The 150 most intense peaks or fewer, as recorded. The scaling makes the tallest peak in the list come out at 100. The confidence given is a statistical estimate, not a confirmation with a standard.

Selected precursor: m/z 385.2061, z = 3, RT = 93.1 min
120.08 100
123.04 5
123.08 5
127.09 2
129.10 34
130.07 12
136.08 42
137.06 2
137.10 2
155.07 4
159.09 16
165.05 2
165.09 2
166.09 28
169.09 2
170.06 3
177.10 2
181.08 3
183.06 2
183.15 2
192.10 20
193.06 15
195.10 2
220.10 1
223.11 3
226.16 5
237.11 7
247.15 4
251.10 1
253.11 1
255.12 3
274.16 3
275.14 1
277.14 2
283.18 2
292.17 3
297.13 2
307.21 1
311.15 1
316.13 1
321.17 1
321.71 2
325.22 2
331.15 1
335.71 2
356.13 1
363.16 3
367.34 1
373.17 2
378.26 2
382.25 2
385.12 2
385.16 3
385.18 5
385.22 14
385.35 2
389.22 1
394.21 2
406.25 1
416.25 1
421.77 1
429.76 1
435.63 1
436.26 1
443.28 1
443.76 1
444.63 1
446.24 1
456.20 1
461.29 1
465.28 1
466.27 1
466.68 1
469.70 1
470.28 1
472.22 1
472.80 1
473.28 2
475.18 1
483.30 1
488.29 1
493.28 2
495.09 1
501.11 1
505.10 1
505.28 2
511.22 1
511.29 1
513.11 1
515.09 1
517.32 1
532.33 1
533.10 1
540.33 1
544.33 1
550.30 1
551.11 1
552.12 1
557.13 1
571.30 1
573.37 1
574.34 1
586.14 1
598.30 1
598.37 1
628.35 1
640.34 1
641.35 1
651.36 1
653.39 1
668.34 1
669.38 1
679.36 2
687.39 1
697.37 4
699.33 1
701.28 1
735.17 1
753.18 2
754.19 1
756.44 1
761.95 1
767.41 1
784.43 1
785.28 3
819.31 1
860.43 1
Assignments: y1 (166.09) | y2 (223.11) | b2 (292.17) | b3 (389.22) | b4 (517.32) | b2-H2O (274.16) | b2-NH3 (275.14) | b5-H2O (598.37) | b6-H2O (784.43) | int PK (226.16) | int WE (316.13) | int PKV (325.22) | int VWEG (472.22) | int YPKV (488.29) | int PKVWE (640.34) | int PKVWEG (697.37) | immonium F (120.08) | immonium Y (136.08) | immonium W (159.09) | int PKVWE isotope (641.35)
Proposed sequence: KYPKVWEGF
Confidence: 80%
Next best: another sequence or form - 20%
Neutral mass: 1152.596 Da

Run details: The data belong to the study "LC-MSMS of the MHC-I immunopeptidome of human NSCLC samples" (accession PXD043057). Sample organism: Homo sapiens. Frozen tumor tissue homogenized in CHAPS lysis buffer; MHC I complexes immunoprecipitated with W6/32 antibody beads, acid-eluted, peptides desalted on C18 stage tips; label-free nanoLC-MS/MS (C18, positive mode) on Q Exactive HF or Orbitrap Exploris 480. Sample details: material: lung tumor tissue; clinical group: non-small cell lung carcinoma; extract: MHC class I immunoprecipitation (W6/32), eluted peptides. Undigested sample; no protease applied.